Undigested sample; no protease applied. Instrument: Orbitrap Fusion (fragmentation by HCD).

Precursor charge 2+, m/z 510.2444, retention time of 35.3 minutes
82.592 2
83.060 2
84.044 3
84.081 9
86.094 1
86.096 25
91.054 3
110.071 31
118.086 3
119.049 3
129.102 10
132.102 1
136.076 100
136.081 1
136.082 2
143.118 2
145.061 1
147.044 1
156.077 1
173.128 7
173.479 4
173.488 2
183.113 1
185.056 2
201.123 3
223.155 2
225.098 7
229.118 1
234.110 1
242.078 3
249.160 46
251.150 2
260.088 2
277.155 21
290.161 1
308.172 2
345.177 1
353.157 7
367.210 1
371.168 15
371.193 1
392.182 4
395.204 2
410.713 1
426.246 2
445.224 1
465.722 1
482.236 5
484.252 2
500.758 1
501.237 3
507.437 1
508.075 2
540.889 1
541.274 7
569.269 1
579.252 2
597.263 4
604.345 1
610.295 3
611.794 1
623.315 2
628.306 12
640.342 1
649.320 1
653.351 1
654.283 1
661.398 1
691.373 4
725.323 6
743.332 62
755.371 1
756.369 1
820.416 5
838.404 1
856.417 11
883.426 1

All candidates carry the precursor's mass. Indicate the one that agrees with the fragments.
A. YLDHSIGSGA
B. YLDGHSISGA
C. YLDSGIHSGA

Option: C; peptide: YLDSGIHSGA. In terms of matched b and y ions, the counts are 7 for A, 7 for B and 11 for C.

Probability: 0.99
Peak identities:
L/I immonium: 86.096
H immonium: 110.071
Y immonium: 136.076
int. SG: 145.061
int. LD-CO: 201.123
int. IH-CO: 223.155
int. HS: 225.098
int. LD: 229.118
y3: 234.110
int. DSG-H2O: 242.078
a2: 249.160
int. IH: 251.150
int. DSG: 260.088
b2: 277.155
int. GIH: 308.172
y4-H2O: 353.157
y4: 371.168
b3: 392.182
int. SGIH: 395.204
b9^2: 465.722
y5: 484.252
p-H2O^2: 501.237
y6: 541.274
y7-H2O: 610.295
y7: 628.306
b6: 649.320
y8-H2O: 725.323
y8: 743.332
y9-H2O: 838.404
y9: 856.417